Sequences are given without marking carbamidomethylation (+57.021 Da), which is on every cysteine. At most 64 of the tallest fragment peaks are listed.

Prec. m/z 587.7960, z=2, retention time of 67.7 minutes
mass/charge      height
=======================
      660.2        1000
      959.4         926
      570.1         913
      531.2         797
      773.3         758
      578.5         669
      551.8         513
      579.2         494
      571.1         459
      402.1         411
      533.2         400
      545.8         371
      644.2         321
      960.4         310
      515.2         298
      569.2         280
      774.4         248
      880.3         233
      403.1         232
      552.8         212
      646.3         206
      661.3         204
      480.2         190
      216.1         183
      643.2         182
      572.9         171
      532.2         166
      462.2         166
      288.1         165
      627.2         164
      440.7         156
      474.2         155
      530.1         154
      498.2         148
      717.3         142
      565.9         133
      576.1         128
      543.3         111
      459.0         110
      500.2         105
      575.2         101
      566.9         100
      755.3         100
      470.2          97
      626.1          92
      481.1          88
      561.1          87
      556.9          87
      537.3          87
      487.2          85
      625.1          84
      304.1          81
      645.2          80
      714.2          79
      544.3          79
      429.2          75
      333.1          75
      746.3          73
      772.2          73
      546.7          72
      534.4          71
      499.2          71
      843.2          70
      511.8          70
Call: TNWLEGAVER
Assignment confidence: 0.99
Also possible: -
Modifications: none
Calculated monoisotopic mass: 1173.5778 Da
Matched intensity: 53%
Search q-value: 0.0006
Organism: Escherichia coli
Neutral mass: 1173.577 Da
Specificity: one end was not made by the enzyme
Order not shown by the fragments: E9-R10
Annotated peaks: 660.2 y6; 959.4 y8; 531.2 y5; 773.3 y7; 578.5 p-H2O++; 402.1 b3; 644.2 b5; 960.4 y8 isotope; 515.2 b4; 774.4 y7 isotope; 403.1 y3; 661.3 y6 isotope; 480.2 y8++; 216.1 b2; 643.2 y6-NH3; 532.2 y5 isotope; 627.2 b5-NH3; 474.2 y4; 498.2 b4-NH3; 755.3 b7-NH3; 537.3 y9++; 487.2 a4; 304.1 y2; 645.2 b5 isotope; 772.2 b7

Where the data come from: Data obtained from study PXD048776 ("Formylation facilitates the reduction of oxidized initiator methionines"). The sample was prepared from Escherichia coli. Peptides were produced with trypsin as the protease. Fragmentation type: CID. Low-resolution MS/MS; allow 0.5 m/z on fragment masses.